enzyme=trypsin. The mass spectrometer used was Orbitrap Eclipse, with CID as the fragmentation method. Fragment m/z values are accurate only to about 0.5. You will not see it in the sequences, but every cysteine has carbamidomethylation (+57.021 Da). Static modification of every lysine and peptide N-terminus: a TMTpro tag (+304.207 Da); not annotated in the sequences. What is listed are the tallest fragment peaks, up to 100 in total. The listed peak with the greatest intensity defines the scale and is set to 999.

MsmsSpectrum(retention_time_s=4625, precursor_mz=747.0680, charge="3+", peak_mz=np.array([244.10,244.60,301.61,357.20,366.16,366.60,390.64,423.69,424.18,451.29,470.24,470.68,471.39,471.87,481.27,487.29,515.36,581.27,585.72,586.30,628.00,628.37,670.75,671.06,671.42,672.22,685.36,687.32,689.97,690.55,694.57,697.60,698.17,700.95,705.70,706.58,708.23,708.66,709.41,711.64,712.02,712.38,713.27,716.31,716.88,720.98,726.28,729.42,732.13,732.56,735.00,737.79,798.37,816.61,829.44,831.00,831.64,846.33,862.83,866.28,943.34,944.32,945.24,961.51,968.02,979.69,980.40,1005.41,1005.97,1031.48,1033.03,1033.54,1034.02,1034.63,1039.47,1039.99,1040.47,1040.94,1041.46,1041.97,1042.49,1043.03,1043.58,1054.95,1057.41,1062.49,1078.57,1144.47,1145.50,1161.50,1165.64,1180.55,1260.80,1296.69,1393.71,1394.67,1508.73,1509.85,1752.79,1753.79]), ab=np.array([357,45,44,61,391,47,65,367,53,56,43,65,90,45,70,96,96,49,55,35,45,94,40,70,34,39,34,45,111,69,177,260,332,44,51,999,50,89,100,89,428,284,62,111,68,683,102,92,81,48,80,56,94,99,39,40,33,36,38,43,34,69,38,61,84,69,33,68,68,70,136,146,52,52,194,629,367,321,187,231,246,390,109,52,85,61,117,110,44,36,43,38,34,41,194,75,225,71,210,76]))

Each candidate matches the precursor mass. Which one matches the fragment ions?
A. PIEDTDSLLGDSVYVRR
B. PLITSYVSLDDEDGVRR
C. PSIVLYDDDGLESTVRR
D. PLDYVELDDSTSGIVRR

B
The number of matched b and y ions is 7 for A, 24 for B, 2 for C and 4 for D.

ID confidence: confident
Ions assigned: 487.29: y4, 244.10: y4++, 301.61: y5++ +D, 366.16: y6++ +E, 846.33: y7 +D, 423.69: y7++, 481.27: y8++ +D, 1161.50: y10 +SL, 581.27: y10++, 712.02: y12++ +YV, 862.83: y15++ +ITS, 515.36: b2 +PL, 628.37: b3 +I, 729.42: b4 +T, 816.61: b5 +S, 979.69: b6 +Y, 1078.57: b7 +V, 1165.64: b8 +S, 1393.71: b10 +LD, 697.60: b10++, 1508.73: b11 +D, 1752.79: b13 +ED, 1033.54: b16++ +GVR, 470.24: y4-NH3, 1057.41: y9-NH3, 1144.47: y10-NH3, 798.37: b5-H2O, 1145.50: y10-NH3 isotope, 1394.67: b10 isotope, 1509.85: b11 isotope, 1753.79: b13 isotope